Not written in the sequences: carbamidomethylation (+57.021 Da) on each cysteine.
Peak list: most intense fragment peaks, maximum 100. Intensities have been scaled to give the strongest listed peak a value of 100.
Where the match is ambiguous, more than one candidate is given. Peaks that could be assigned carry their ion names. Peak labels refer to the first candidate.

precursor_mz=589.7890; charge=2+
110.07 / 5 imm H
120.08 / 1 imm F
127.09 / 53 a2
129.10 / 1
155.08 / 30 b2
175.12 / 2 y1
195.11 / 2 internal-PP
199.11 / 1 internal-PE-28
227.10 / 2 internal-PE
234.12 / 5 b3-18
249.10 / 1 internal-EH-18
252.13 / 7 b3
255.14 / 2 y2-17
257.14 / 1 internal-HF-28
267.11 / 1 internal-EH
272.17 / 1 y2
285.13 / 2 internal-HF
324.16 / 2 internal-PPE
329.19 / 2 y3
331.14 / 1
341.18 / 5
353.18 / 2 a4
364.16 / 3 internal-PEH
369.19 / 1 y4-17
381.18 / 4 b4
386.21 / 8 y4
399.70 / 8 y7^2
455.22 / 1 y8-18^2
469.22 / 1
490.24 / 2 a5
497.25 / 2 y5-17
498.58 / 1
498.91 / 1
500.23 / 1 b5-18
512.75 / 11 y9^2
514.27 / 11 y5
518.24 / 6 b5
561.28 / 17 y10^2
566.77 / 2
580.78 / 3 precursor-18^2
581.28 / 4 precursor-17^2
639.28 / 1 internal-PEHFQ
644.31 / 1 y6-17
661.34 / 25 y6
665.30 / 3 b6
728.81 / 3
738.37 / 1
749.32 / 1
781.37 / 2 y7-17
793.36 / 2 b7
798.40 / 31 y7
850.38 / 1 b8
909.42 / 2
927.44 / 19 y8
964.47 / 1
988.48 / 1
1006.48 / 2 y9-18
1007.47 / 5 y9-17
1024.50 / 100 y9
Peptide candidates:
1) GPPEHFQGGPR (99%)
Modifications: none
Bond coverage: 10 of 10

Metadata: The sample was obtained from Homo sapiens. Fragmented using HCD.